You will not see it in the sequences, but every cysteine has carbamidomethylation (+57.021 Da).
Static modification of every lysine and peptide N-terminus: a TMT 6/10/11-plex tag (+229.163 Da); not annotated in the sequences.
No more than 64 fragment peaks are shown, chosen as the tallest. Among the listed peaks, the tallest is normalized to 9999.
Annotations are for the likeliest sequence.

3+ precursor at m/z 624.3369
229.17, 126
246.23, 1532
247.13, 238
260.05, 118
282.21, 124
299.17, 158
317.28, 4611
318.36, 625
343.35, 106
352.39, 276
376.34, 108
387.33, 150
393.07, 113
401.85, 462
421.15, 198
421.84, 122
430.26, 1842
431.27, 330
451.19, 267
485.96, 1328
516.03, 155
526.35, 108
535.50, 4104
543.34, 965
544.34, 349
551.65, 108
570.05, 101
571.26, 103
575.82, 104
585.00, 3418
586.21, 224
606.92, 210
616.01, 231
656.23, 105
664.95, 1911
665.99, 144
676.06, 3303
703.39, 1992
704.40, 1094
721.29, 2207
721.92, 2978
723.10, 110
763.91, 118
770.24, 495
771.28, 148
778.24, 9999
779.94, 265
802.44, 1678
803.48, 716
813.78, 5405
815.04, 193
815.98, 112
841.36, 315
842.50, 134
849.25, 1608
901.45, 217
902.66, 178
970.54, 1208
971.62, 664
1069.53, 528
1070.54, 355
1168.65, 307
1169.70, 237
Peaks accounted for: 246.23 y2 +AR, 317.28 y3 +A, 430.26 y4 +L, 543.34 y5 +L, 703.39 y6 +C, 352.39 y6²⁺, 802.44 y7 +V, 401.85 y7²⁺, 901.45 y8 +V, 451.19 y8²⁺, 616.01 y11²⁺ +EAE, 770.24 b4, 841.36 b5 +A, 970.54 b6 +E, 485.96 b6²⁺, 1069.53 b7 +V, 535.50 b7²⁺, 1168.65 b8 +V, 585.00 b8²⁺, 664.95 b9²⁺ +C, 721.29 b10²⁺ +L, 778.24 b11²⁺ +L, 813.78 b12²⁺ +A, 849.25 b13²⁺ +A, 606.92 y11-H2O²⁺, 431.27 y4 iso1, 544.34 y5 iso1, 704.40 y6 iso1, 771.28 b4 iso1, 803.48 y7 iso1, 842.50 b5 iso1, 971.62 b6 iso1, 1070.54 b7 iso1, 1169.70 b8 iso1
Proposed peptides:
1) YFTEAEVVCLLAAR [very strong]
PTMs: only the fixed ones; Chemical formula: C82[13C]4H136N19[15N]O24S; Calculated monoisotopic mass: 1869.9862 Da; Error: +1.4 ppm; Bonds covered: 11 of 13; Protein's organism: Paratrimastix pyriformis; Precursor neutral mass: 1869.989 Da; Order not fixed by the main ion series: Y1-T3

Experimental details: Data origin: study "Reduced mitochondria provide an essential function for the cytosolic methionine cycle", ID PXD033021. The sample was obtained from Paratrimastix pyriformis. Conditions of this sample: material: cells; tmt channels: differential centrifugation subcellular fractions (LOPIT). Cleavage enzyme: trypsin. For these measurements the instrument was Orbitrap Fusion and fragmentation was done by CID. Fragment masses are of low resolution, good to about 0.5 m/z.